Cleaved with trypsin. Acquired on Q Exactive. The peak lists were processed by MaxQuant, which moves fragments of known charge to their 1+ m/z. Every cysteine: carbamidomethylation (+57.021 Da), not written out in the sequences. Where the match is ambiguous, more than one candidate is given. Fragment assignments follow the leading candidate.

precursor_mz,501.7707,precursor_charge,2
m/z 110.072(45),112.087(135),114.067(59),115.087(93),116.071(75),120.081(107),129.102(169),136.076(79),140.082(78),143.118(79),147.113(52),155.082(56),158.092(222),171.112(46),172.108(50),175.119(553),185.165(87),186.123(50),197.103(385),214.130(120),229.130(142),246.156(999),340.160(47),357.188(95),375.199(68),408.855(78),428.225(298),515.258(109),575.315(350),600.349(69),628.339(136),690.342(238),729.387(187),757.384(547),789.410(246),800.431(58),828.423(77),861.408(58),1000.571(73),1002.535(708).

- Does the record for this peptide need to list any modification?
  The answer is no.

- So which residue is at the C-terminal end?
  Arginine (R).

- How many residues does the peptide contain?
  9 residues in total.

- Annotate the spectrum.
  y2+ = 246.16, precursor+ = 1002.54, y1+ = 175.12, b7+ = 757.38, b2-NH3+ = 197.10, y5+ = 575.32, b4+ = 428.23, y7+ = 789.41, y6+ = 690.34, y1-NH3+ = 158.09, a7+ = 729.39, y2-NH3+ = 229.13, b6+ = 628.34, imm(R-NH3) = 112.09, b2+ = 214.13, b5+ = 515.26, y3-H2O+ = 357.19, b8+ = 828.42, a6+ = 600.35, y3+ = 375.20, a8+ = 800.43

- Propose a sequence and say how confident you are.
  GRVDSLEAR
Confidence in the match: very high, 99%
Also possible: none

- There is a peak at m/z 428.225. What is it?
  m/z 428.225 = b4+; the first 4 residues (GRVD), charge 1+.

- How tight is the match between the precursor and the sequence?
  Error in ppm: +1.4 (calculated m/z 501.7700).

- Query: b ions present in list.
  b2, b4, b5, b6, b7 and b8.